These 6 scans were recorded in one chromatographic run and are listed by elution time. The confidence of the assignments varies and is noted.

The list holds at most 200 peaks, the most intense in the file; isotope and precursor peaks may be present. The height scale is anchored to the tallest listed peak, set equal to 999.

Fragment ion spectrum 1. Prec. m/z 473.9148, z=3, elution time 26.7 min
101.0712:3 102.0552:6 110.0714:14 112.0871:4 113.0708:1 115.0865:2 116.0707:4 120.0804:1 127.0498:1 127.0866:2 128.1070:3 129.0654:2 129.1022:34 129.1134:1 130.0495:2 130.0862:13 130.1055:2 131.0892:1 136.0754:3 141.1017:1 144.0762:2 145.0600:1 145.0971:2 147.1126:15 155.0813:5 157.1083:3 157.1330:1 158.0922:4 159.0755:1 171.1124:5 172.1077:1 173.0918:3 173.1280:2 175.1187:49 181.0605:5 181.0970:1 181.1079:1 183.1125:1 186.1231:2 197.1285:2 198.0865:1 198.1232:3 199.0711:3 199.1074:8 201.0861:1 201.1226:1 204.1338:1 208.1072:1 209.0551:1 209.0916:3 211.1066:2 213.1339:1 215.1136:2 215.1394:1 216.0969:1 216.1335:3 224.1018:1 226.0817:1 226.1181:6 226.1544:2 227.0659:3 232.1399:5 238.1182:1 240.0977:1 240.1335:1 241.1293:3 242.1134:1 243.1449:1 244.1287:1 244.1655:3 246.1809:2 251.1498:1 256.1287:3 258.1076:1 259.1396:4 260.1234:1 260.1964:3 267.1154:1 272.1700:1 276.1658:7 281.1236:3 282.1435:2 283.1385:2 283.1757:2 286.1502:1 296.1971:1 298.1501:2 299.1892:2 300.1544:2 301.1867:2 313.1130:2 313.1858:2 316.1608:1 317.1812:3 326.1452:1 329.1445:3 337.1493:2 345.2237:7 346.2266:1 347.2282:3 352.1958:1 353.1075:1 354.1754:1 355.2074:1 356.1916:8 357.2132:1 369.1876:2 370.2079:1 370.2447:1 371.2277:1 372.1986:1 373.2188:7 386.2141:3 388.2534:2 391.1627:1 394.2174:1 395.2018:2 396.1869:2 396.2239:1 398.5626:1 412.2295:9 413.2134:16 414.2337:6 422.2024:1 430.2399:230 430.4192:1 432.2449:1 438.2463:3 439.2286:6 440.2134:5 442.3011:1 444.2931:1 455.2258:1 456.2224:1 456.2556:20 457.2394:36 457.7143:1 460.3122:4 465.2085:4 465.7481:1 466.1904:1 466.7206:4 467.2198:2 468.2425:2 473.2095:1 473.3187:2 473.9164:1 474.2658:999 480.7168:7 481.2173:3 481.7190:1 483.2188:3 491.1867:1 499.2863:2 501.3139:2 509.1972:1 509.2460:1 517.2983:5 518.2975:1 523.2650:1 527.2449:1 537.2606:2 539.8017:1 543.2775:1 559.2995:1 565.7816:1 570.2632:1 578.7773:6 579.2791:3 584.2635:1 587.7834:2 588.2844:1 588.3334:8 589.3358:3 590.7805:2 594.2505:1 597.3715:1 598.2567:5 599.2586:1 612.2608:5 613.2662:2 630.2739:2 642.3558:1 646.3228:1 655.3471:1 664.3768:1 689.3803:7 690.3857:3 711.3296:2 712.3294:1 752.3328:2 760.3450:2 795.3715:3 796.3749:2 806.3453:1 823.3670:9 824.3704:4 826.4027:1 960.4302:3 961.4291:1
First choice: EDS[Dehydrated]QRPGAHLTVK, probability 30%; alternatively other, probability 70%
Matched peaks:
mz,ion
147.1126,y1
246.1809,y2
347.2282,y3
460.3122,y4
597.3715,y5
299.1892,y5++
588.3334,y11++
598.2567,b5
752.3328,b7
823.3670,b8
960.4302,b9
480.7168,b9++
537.2606,b10++
587.7834,b11++
129.1022,y1-H2O
130.0862,y1-NH3
442.3011,y4-H2O
227.0659,b2-H2O
806.3453,b8-NH3
578.7773,b11-H2O++
102.0552,a1
570.2632,a5
795.3715,a8
468.2425,precursor-NH3+++
473.9164,precursor+++
101.0712,Imm-Q
110.0714,Imm-H
112.0871,Imm-R-NH3
129.1134,Imm-R
131.0892,y1-NH3 13C
481.2173,b9++ 13C
481.7190,b9++ 13C2
579.2791,b11-H2O++ 13C
588.2844,b11++ 13C
599.2586,b5 13C
796.3749,a8 13C
824.3704,b8 13C
961.4291,b9 13C

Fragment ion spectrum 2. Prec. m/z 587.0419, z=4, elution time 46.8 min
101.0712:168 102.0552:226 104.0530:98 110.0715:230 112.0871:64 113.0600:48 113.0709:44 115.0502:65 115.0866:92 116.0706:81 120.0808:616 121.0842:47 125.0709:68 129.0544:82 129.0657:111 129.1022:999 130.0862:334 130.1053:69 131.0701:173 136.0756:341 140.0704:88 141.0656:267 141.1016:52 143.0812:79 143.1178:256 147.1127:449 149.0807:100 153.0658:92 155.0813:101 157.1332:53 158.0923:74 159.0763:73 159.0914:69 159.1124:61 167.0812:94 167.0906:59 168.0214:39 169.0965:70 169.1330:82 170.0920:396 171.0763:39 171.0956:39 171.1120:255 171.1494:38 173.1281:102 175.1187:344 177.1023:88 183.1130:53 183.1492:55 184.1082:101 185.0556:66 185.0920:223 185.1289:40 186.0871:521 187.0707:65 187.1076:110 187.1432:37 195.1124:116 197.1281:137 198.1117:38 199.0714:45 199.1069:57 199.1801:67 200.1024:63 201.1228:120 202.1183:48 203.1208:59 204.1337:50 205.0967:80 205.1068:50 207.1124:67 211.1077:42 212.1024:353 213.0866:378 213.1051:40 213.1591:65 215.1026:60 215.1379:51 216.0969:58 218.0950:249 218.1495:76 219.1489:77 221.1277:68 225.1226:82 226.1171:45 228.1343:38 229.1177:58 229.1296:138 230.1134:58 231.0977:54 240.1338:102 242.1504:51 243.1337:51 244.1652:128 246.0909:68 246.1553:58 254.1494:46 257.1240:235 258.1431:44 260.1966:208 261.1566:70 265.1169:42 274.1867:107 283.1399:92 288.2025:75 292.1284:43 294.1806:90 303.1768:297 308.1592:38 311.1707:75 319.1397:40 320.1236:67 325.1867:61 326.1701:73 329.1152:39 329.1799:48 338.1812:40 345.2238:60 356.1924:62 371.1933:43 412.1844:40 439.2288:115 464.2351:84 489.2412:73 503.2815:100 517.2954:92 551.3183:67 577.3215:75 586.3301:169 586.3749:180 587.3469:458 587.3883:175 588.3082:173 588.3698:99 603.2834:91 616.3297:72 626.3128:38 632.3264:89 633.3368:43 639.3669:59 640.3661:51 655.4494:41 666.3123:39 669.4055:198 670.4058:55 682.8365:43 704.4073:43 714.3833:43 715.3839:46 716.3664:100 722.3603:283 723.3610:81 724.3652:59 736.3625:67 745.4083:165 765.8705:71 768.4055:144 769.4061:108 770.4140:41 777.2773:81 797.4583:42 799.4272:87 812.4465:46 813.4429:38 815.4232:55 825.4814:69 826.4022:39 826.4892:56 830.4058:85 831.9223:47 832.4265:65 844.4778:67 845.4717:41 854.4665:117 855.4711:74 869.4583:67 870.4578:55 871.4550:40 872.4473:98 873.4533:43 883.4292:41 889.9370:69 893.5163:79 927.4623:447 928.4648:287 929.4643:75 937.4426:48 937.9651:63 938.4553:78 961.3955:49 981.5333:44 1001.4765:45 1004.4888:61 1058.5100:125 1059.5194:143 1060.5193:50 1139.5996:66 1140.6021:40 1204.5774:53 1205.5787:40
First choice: GGAAVDPDSGLEHSAHVLEK[GG]GGK, probability 35%; alternatively other, probability 65%
Matched peaks:
mz,ion
147.1127,y1
204.1337,y2
261.1566,y3
632.3264,y5
745.4083,y6
844.4778,y7
981.5333,y8
1139.5996,y10
831.9223,y15++
937.9651,y17++
115.0502,b2
186.0871,b3
257.1240,b4
356.1924,b5
129.1022,y1-H2O
130.0862,y1-NH3
187.1076,y2-NH3
308.1592,y5-NH3++
338.1812,b5-H2O
158.0923,a3
229.1296,a4
102.0552,Imm-E
110.0715,Imm-H
130.1053,y1-H2O 13C
832.4265,y15++ 13C
1140.6021,y10 13C

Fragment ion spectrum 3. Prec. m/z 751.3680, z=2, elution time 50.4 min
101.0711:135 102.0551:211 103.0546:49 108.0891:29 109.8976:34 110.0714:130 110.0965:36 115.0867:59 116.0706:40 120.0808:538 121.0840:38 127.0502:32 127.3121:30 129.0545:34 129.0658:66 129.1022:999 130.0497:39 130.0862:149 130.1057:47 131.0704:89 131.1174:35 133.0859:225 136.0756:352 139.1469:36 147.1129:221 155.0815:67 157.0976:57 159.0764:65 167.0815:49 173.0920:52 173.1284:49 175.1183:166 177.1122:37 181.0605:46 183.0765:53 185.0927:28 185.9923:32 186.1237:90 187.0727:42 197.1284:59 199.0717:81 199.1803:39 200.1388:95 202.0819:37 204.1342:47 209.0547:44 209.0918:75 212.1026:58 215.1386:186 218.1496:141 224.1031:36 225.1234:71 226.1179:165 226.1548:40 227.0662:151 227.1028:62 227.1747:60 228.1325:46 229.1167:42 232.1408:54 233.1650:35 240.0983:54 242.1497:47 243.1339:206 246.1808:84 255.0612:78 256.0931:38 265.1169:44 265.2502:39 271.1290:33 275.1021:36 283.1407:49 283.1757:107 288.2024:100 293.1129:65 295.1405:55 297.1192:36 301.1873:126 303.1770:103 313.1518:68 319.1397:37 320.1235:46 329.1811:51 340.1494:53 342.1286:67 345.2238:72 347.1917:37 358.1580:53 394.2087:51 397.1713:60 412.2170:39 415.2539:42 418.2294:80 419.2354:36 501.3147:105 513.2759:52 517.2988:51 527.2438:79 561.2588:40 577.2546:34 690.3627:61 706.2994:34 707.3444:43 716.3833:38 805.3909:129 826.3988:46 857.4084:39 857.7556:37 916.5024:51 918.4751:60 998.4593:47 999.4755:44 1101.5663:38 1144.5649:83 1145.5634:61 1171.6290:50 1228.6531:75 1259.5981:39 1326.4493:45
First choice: IEDPEIN[Deamidated]SIEDVK, probability 99%
Matched peaks:
mz,ion
147.1129,y1
246.1808,y2
690.3627,y6
805.3909,y7
918.4751,y8
1144.5649,y10
1259.5981,y11
243.1339,b2
358.1580,b3
129.1022,y1-H2O
130.0862,y1-NH3
225.1234,b2-H2O
340.1494,b3-H2O
215.1386,a2
102.0551,Imm-E
130.1057,y1-H2O 13C
1145.5634,y10 13C

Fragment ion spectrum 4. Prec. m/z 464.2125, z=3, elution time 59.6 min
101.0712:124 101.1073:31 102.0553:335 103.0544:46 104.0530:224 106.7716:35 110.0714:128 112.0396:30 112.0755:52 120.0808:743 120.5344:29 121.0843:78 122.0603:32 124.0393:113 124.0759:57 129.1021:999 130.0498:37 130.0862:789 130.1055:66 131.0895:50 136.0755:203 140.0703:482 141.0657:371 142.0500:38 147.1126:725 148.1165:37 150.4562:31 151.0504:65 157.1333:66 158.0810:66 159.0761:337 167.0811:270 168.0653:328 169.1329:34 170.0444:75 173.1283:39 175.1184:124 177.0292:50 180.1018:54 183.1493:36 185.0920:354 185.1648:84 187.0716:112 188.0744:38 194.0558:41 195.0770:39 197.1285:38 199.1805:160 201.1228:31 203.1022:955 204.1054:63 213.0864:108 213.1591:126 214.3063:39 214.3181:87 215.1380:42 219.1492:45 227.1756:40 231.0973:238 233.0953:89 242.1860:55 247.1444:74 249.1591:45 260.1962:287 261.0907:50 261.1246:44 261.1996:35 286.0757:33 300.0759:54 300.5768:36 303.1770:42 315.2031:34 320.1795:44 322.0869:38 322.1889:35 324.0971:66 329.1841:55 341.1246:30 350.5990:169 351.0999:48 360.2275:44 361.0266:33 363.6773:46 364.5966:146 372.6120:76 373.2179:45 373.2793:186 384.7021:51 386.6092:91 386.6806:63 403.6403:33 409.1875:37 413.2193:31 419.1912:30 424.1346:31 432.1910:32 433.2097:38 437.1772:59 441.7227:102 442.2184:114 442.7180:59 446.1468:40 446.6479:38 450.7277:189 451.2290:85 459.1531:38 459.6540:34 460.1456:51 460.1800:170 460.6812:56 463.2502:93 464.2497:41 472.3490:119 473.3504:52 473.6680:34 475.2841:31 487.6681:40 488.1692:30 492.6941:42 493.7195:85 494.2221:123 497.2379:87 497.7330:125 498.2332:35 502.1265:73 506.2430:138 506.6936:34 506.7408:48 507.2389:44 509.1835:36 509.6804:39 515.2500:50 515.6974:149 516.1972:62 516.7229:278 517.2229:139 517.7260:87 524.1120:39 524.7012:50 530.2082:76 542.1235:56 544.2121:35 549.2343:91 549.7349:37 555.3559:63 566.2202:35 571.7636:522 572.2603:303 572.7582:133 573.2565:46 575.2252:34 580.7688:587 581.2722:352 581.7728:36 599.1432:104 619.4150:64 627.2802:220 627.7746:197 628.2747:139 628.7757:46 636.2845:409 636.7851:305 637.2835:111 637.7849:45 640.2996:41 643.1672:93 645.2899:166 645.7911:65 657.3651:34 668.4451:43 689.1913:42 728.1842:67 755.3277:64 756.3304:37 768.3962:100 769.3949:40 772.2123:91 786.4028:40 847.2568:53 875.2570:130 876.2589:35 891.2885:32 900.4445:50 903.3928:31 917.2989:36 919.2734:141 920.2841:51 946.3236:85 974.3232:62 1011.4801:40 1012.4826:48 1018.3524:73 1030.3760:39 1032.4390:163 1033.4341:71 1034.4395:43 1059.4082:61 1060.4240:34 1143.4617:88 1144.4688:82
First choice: TEMENEFVLIK, carrying a calcium ion in place of two protons (+37.947 Da) at an undetermined site, probability 90%
Matched peaks:
mz,ion
147.1126,y1
260.1962,y2
373.2793,y3
472.3490,y4
619.4150,y5
786.4028,y6
900.4445,y7
450.7277,y7++
515.2500,y8++
580.7688,y9++
645.2899,y10++
231.0973,b2
772.2123,b6
919.2734,b7
1018.3524,b8
129.1021,y1-H2O
130.0862,y1-NH3
242.1860,y2-H2O
768.3962,y6-H2O
384.7021,y6-H2O++
441.7227,y7-H2O++
442.2184,y7-NH3++
1011.4801,y8-H2O
506.2430,y8-H2O++
571.7636,y9-H2O++
636.2845,y10-H2O++
213.0864,b2-H2O
203.1022,a2
891.2885,a7
185.1648,internal-VL-CO
199.1805,internal-LI-CO
213.1591,internal-VL
219.1492,internal-FV-CO
227.1756,internal-LI
233.0953,internal-EM-CO
247.1444,internal-FV
261.0907,internal-EM
360.2275,internal-FVL
542.1235,internal-MENE[Cation:Ca]
101.1073,Imm-K
102.0553,Imm-E
104.0530,Imm-M
120.0808,Imm-F
121.0843,Imm-F 13C
130.1055,y1-H2O 13C
131.0895,y1-NH3 13C
148.1165,y1 13C
204.1054,a2 13C
261.1996,y2 13C
442.7180,y7-NH3++ 13C
451.2290,y7++ 13C
473.3504,y4 13C
506.7408,y8-H2O++ 13C
507.2389,y8-H2O++ 13C2
572.2603,y9-H2O++ 13C
572.7582,y9-H2O++ 13C2
573.2565,y9-H2O++ 13C3
581.2722,y9++ 13C
581.7728,y9++ 13C2
636.7851,y10-H2O++ 13C
637.2835,y10-H2O++ 13C2
637.7849,y10-H2O++ 13C3
645.7911,y10++ 13C
769.3949,y6-H2O 13C
920.2841,b7 13C
1012.4826,y8-H2O 13C

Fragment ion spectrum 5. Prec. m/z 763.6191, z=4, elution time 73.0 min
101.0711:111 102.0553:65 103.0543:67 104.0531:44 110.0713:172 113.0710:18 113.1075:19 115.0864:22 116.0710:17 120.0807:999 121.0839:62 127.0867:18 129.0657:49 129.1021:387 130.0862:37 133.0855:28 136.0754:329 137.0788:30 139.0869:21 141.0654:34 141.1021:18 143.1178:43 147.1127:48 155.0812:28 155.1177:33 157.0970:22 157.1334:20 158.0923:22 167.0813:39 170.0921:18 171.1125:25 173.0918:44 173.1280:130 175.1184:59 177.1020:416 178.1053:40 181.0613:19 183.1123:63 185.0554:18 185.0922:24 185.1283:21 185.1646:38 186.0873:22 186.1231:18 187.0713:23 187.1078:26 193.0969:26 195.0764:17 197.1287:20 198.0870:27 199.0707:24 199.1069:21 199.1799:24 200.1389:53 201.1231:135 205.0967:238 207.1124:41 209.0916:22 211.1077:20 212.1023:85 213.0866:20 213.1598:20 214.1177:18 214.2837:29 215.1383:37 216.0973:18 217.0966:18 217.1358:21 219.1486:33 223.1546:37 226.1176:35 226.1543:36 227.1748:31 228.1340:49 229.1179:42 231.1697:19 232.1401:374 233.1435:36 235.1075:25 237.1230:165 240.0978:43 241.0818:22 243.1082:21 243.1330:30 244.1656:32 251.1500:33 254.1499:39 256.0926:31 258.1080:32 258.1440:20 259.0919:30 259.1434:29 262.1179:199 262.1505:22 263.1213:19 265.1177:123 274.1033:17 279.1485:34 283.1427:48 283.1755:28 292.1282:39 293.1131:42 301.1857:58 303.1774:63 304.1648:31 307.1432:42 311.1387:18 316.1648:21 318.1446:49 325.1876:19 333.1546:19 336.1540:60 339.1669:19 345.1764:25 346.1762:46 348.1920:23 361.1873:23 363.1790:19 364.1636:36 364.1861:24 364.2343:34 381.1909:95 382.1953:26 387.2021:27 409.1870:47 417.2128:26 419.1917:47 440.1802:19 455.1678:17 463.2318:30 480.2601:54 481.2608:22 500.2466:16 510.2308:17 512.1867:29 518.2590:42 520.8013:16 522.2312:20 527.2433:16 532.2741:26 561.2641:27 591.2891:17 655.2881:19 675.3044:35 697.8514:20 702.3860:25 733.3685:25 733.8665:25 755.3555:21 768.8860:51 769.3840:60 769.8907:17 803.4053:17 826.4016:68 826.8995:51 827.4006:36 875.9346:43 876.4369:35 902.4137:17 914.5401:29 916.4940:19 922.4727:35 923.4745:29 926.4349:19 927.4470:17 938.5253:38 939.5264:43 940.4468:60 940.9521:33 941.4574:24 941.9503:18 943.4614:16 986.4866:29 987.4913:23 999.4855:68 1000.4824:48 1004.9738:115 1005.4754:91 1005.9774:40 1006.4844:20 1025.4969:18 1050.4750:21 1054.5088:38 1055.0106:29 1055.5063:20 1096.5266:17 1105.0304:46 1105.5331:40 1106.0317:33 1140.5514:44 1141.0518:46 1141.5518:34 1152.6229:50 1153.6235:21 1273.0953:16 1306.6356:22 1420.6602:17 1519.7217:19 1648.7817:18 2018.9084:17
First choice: GFGFVTYATVEEVDAAMNARPHK[Glutaryl]VDGR, probability 80%; alternatively other, probability 20%
Matched peaks:
mz,ion
175.1184,y1
232.1401,y2
922.4727,y7
697.8514,y11++
733.3685,y12++
768.8860,y13++
826.4016,y14++
875.9346,y15++
940.4468,y16++
1004.9738,y17++
1054.5088,y18++
1105.0304,y19++
1140.5514,y20++
205.0967,b2
262.1179,b3
409.1870,b4
158.0923,y1-NH3
1096.5266,y19-NH3++
591.2891,b6-H2O
926.4349,b9-H2O
1025.4969,b10-H2O
177.1020,a2
381.1909,a4
155.0812,internal-AT-H2O
173.0918,internal-AT
173.1280,internal-VT-CO
183.1123,internal-VT-H2O
186.0873,internal-NA
187.0713,internal-DA
201.1231,internal-VT
207.1124,internal-YA-CO
211.1077,internal-VE-H2O
229.1179,internal-VE
235.1075,internal-YA
237.1230,internal-TY-CO
241.0818,internal-EE-H2O
258.1080,internal-DAA
259.0919,internal-EE
265.1177,internal-TY
304.1648,internal-GFV
318.1446,internal-TYA-H2O
336.1540,internal-TYA
346.1762,internal-VTY-H2O
348.1920,internal-FVT
364.1861,internal-VTY
102.0553,Imm-E
104.0531,Imm-M
110.0713,Imm-H
120.0807,Imm-F
136.0754,Imm-Y
121.0839,Imm-F 13C
137.0788,Imm-Y 13C
178.1053,a2 13C
233.1435,y2 13C
263.1213,b3 13C
382.1953,a4 13C
733.8665,y12++ 13C
769.3840,y13++ 13C
769.8907,y13++ 13C2
826.8995,y14++ 13C
827.4006,y14++ 13C2
876.4369,y15++ 13C
923.4745,y7 13C
940.9521,y16++ 13C
941.4574,y16++ 13C2
1005.4754,y17++ 13C
1005.9774,y17++ 13C2
1006.4844,y17++ 13C3
1055.0106,y18++ 13C
1055.5063,y18++ 13C2
1105.5331,y19++ 13C
1106.0317,y19++ 13C2
1141.0518,y20++ 13C
1141.5518,y20++ 13C2

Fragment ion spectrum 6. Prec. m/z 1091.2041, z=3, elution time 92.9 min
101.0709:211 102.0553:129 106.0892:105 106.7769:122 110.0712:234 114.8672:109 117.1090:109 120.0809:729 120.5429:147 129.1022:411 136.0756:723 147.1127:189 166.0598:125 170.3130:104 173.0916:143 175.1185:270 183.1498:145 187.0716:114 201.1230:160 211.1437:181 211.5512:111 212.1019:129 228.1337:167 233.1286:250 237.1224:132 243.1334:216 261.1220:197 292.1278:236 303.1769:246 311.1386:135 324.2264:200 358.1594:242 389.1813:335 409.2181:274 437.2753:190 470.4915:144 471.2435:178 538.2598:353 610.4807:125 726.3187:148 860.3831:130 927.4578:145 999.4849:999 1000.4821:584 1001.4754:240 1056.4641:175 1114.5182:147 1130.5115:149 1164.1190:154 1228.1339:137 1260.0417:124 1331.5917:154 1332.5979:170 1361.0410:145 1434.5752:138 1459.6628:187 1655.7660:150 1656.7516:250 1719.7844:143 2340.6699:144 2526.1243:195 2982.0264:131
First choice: IEDLLSGEGEAPILLPYQFQM[Oxidation]EEIESFR with an M+2 precursor, probability 90%
Matched peaks:
mz,ion
175.1185,y1
409.2181,y3
538.2598,y4
1056.4641,y8
1331.5917,y10
860.3831,y13++
243.1334,b2
358.1594,b3
471.2435,b4
1114.5182,b11
261.1220,y4-NH3++
1655.7660,y13-CH4SO
324.2264,internal-PIL
389.1813,internal-PYQ
101.0709,Imm-Q
102.0553,Imm-E
120.0809,Imm-F
136.0756,Imm-Y
1332.5979,y10 13C

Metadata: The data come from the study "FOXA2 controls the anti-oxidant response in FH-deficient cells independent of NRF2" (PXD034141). Taxon: Mus musculus. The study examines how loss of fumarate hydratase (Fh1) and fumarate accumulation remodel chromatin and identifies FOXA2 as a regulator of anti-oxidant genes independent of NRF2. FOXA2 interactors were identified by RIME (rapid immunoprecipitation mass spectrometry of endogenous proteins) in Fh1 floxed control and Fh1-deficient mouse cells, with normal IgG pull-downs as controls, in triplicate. Recorded for this sample: strain: Fh1-/- clone 1 cell line; material: cells; genotype: Fh1 knockout; time: 48 hours culture; extract: RIME immunoprecipitation, on-bead tryptic digest. The protease here was trypsin. MS2 spectra: HCD, acquired on Q Exactive HF.